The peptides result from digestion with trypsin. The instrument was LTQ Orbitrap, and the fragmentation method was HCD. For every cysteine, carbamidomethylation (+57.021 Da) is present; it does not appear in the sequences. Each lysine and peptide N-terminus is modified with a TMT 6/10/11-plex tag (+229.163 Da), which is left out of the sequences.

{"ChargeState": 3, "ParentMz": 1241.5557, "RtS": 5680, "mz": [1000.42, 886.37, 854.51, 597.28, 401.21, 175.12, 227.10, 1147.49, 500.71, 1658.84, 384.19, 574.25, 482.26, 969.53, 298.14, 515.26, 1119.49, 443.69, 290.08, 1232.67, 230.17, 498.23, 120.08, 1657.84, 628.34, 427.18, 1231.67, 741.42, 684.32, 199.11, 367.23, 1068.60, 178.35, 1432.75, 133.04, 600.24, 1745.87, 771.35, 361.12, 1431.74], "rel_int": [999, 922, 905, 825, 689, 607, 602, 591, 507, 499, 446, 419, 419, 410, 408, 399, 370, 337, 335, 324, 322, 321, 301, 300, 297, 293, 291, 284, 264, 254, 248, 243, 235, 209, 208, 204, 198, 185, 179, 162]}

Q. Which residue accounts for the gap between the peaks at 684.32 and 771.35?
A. The difference is 87.03, which corresponds to serine (S), residue mass 87.03.

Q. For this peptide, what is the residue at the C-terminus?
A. That is arginine (R).

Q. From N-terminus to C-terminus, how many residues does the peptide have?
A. 30 residues.

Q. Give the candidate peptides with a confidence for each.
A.
* HDDSSDNFCEADDIQSPEAEYVDLLLNPER (prob. 99%)

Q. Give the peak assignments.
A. 120.08 is imm(F); 133.04 is imm(C(cam)); 175.12 is y1; 199.11 is int(PE-CO); 227.10 is int(PE); 230.17 is cleaved tag; 290.08 is int(CE); 298.14 is int(PEA); 361.12 is int(CEA); 367.23 is b1; 384.19 is y3-NH3; 401.21 is y3; 427.18 is int(PEAE); 443.69 is b6 2+; 482.26 is b2; 498.23 is y4-NH3; 500.71 is b7 2+; 515.26 is y4; 574.25 is b8 2+; 597.28 is b3; 628.34 is y5; 684.32 is b4; 741.42 is y6; 771.35 is b5; 854.51 is y7; 886.37 is b6; 969.53 is y8; 1000.42 is b7; 1068.60 is y9; 1119.49 is a8; 1147.49 is b8; 1231.67 is y10; 1232.67 is y10 iso1; 1431.74 is y12; 1432.75 is y12 iso1; 1657.84 is y14; 1658.84 is y14 iso1